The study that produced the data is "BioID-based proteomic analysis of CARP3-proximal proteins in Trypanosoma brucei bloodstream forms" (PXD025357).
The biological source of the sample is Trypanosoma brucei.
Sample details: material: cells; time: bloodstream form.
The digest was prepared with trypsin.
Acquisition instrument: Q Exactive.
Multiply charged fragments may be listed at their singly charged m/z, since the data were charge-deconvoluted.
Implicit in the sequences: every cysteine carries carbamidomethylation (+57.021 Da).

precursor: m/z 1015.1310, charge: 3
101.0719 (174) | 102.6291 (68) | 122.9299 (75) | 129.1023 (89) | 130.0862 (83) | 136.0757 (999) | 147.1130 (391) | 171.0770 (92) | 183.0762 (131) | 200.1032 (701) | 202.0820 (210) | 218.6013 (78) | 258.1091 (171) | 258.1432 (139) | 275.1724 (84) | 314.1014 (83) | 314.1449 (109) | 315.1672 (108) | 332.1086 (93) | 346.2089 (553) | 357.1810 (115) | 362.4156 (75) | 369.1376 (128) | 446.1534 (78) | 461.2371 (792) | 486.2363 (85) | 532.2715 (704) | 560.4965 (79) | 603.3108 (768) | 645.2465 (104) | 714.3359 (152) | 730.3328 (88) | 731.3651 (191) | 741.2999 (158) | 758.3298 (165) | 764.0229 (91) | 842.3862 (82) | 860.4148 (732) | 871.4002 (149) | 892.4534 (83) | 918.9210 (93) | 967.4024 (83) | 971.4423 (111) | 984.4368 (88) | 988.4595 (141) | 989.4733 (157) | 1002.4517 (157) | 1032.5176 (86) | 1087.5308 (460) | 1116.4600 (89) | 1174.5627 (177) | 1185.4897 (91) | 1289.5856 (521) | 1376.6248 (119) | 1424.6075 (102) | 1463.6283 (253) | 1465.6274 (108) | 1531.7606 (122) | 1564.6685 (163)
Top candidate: AQNSEDILMNSLYTSSDSVQEQAADAQK [high]
PTMs: none
Calculated mass: 3042.3724 Da
Explained intensity: 82%
Backbone bonds with an ion: 19 of 27
Species: Trypanosoma brucei
Neutral mass: 3042.371 Da
Stretches of unproven order: A1-Q2, S4-D6, N10-S15
What each peak is: 147.1130 -> y1 | 275.1724 -> y2 | 346.2089 -> y3 | 461.2371 -> y4 | 532.2715 -> y5 | 603.3108 -> y6 | 731.3651 -> y7 | 860.4148 -> y8 | 988.4595 -> y9 | 1087.5308 -> y10 | 1174.5627 -> y11 | 1289.5856 -> y12 | 1376.6248 -> y13 | 200.1032 -> b2 | 314.1449 -> b3 | 645.2465 -> b6 | 758.3298 -> b7 | 871.4002 -> b8 | 1002.4517 -> b9 | 129.1023 -> y1-H2O | 130.0862 -> y1-NH3 | 258.1432 -> y2-NH3 | 714.3359 -> y7-NH3 | 357.1810 -> y7-H2O++ | 842.3862 -> y8-H2O | 971.4423 -> y9-NH3 | 183.0762 -> b2-NH3 | 741.2999 -> b7-NH3 | 984.4368 -> b9-H2O | 730.3328 -> a7 | 202.0820 -> int NS | 258.1091 -> int QE | 315.1672 -> int NSL | 332.1086 -> int SED | 446.1534 -> int NSED | 101.0719 -> immonium Q | 136.0757 -> immonium Y